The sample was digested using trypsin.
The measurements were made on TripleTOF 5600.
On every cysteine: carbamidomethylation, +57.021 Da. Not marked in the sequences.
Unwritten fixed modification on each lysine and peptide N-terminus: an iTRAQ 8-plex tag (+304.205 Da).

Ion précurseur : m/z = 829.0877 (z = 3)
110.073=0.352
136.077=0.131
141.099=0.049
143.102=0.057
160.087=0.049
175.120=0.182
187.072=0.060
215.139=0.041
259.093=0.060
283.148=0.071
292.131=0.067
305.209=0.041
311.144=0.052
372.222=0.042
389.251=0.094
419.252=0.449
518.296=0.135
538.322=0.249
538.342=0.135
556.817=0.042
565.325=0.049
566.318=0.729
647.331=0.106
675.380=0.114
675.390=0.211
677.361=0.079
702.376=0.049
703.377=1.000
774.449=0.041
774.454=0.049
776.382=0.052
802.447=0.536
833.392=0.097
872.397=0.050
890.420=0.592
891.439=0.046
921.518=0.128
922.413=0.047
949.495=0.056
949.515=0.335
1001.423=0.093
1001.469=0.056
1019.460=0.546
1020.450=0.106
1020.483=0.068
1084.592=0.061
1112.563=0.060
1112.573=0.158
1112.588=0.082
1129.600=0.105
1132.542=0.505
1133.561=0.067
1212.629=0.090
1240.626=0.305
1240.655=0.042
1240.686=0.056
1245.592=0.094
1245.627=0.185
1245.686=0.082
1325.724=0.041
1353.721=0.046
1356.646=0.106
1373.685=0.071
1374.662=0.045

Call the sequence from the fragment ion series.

Since the precursor at m/z 829.0877 has charge 3+, its neutral mass is 2484.241 Da.

y series, C-terminal residue first, counted from water plus a proton (19.018):
y1 175.120: +156.102 = R
y3 389.251: +214.131 = a gap, perhaps L/I + T
y4 518.296: +129.045 = E
y5 647.331: +129.035 = E
y6 776.382: +129.051 = E
y7 833.392: +57.010 = G
y8 890.420: +57.028 = G
y9 1019.460: +129.040 = E
y10 1132.542: +113.082 = L/I
y11 1245.627: +113.085 = L/I
y12 1373.685: +128.058 = Q
From the last y ion to the whole peptide (MH+): 1111.56 = an open gap

The b series is read from the N-terminus and starts from a proton (1.007):
b1 419.252: +418.245 = N with the terminal +304.21
b2 566.318: +147.066 = F
b3 703.377: +137.059 = H
b4 802.447: +99.070 = V
b5 949.515: +147.068 = F
b6 1112.588: +163.073 = Y
b7 1240.655: +128.067 = Q
b8 1353.721: +113.066 = L/I

Partial sequence: NFHVFYQLLEGGEEE<gap 214.131>R. Any L could be I.

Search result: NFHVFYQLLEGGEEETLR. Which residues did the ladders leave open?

214.131 Da is TL, whose residues add up to 214.132.
Whole peptide: calculated 2484.259 Da, measured 2484.241.

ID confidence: confident, 99%
Assigned peaks:
immonium H: 110.07
immonium Y: 136.08
y1: 175.12
int(EG): 187.07
int(TL): 215.14
int(EE): 259.09
intact tag: 305.21
y3-NH3: 372.22
y3: 389.25
b1: 419.25
y4: 518.30
a2: 538.32
b2: 566.32
y5: 647.33
a3: 675.39
b8(2+): 677.36
b3: 703.38
a4: 774.45
y6: 776.38
b4: 802.45
y7: 833.39
y8-H2O: 872.40
y8: 890.42
a5: 921.52
b5: 949.52
y9-H2O: 1001.47
y9: 1019.46
b6: 1112.59
y10: 1132.54
b7: 1240.66
y11: 1245.63
a8: 1325.72
b8: 1353.72
y12-NH3: 1356.65
y12: 1373.69